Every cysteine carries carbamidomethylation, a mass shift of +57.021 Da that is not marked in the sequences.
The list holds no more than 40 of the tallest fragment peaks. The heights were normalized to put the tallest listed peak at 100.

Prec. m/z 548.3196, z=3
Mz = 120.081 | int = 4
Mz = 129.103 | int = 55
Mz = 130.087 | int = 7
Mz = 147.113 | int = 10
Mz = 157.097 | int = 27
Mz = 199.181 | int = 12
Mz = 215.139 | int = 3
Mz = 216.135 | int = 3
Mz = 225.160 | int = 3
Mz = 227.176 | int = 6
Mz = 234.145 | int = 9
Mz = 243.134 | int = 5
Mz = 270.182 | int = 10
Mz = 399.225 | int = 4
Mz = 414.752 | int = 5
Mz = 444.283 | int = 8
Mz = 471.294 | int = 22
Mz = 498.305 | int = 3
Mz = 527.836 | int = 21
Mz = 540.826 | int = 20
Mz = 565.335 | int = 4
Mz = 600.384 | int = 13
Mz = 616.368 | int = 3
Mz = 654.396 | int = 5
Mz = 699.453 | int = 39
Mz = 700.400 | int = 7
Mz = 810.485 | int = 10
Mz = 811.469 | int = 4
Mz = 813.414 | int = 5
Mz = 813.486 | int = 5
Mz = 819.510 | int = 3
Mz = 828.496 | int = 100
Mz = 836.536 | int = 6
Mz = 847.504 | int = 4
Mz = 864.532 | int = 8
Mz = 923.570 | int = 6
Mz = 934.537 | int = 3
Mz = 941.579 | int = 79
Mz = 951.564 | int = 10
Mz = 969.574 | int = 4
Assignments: none
ID: no peptide assigned
Measured neutral mass: 1641.937 Da

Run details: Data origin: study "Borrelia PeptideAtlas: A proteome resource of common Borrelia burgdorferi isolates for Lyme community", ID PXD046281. The sample derives from Borreliella burgdorferi. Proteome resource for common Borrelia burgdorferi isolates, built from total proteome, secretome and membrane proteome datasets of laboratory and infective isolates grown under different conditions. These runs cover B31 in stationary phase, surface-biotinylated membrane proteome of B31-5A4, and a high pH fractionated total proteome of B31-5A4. Sample conditions: run type: fraction series; strain: B31-5A4; extract: total proteome, high pH reversed-phase fractionation; fraction: fraction 6.